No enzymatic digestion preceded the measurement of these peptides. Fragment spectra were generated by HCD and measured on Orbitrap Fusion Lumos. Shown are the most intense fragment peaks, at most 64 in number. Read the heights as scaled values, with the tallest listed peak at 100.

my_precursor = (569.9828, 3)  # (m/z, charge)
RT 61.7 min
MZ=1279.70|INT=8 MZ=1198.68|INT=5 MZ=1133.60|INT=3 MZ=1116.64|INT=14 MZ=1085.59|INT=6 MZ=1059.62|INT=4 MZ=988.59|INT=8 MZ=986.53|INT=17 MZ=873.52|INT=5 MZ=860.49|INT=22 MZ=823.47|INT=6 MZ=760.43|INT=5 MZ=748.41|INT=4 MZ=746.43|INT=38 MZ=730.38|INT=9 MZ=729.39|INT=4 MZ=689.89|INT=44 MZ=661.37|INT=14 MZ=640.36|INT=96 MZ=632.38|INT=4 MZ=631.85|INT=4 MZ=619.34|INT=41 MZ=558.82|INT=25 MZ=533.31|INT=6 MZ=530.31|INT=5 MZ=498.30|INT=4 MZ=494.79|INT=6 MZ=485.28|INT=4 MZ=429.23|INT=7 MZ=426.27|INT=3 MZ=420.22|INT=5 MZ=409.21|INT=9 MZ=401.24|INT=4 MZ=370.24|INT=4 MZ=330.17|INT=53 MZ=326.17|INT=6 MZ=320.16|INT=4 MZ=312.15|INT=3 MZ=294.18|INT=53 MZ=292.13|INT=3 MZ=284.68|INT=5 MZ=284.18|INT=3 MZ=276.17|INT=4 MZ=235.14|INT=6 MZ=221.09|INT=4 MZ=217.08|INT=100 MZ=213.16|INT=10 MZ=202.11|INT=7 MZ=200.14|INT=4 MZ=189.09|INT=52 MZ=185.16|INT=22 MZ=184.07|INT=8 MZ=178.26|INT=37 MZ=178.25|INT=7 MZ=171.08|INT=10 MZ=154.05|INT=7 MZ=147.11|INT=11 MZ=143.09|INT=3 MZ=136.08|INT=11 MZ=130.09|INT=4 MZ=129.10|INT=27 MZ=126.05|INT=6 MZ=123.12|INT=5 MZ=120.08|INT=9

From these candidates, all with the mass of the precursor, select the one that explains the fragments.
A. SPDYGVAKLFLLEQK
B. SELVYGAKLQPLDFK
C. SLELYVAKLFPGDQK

It is B, SELVYGAKLQPLDFK.

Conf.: confident
Annotated peaks:
  147.11 y1+
  294.18 y2+
  409.21 y3+
  619.34 y5+
  860.49 y7+
  988.59 y8+
  494.79 y8++
  1059.62 y9+
  530.31 y9++
  1116.64 y10+
  558.82 y10++
  1279.70 y11+
  640.36 y11++
  689.89 y12++
  746.43 y13++
  217.08 b2+
  330.17 b3+
  429.23 b4+
  129.10 y1-H2O+
  130.09 y1-NH3+
  276.17 y2-H2O+
  729.39 y6-H2O+
  730.38 y6-NH3+
  631.85 y11-NH3++
  312.15 b3-H2O+
  189.09 a2+
  401.24 a4+
  185.16 internal LV-CO
  200.14 internal AK
  213.16 internal LV
  221.09 internal YG
  292.13 internal YGA
  320.16 internal VYG
  326.17 internal PLD
  370.24 internal KLQ
  420.22 internal YGAK
  120.08 imm. F
  136.08 imm. Y